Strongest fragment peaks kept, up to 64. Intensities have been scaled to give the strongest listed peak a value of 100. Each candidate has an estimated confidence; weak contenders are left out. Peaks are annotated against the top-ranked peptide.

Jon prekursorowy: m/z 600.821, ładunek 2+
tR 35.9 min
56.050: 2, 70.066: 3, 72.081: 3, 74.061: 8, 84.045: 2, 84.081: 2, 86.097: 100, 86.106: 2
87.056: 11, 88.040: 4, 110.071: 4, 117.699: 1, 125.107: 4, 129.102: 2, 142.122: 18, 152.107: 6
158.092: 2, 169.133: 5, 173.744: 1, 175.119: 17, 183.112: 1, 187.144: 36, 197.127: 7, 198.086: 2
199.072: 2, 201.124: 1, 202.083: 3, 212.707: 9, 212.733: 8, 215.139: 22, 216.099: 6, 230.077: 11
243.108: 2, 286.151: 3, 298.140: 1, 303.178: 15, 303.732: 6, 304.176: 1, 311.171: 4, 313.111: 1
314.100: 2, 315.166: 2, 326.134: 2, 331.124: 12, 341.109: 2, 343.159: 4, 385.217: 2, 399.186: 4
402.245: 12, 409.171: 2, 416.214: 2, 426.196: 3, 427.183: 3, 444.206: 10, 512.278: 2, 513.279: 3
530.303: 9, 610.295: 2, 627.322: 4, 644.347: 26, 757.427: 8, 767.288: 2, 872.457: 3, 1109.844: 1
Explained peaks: 175.119: y1 +R; 303.178: y2 +Q; 402.245: y3 +V; 530.303: y4 +Q; 644.347: y5 +N; 757.427: y6 +I; 872.457: y7 +D; 215.139: b2 +LT; 444.206: b4 +ND; 158.092: y1-NH3; 286.151: y2-NH3; 385.217: y3-NH3; 513.279: y4-NH3; 627.322: y5-NH3; 197.127: b2-H2O; 311.171: b3-H2O; 426.196: b4-H2O; 427.183: b4-NH3; 187.144: a2; 416.214: a4; 198.086: int TN-H2O; 202.083: int ND-CO; 216.099: int TN; 230.077: int ND; 243.108: int NQ; 313.111: int TND-H2O; 331.124: int TND; 343.159: int NDI; 72.081: Imm-V; 74.061: Imm-T; 84.045: Imm-Q-NH3; 86.097: Imm-L/I; 87.056: Imm-N; 88.040: Imm-D
Call: LTNDINQVQR
Confidence: 0.99
Calculated monoisotopic mass: 1199.6258 Da | Bonds covered: 8 of 9 | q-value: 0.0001 | Order taken from the database: L1-T2

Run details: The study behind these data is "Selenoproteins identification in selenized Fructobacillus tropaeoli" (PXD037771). The sample was obtained from Fructobacillus tropaeoli. Sample details: strain: CRL 2034; material: cell-free extract; medium: MRSf; time: 24 h growth; extract: size-exclusion chromatography selenium peak fraction, trypsin digest. Proteolysis was carried out with trypsin. The spectra come from Q Exactive HF, and fragmentation was by HCD.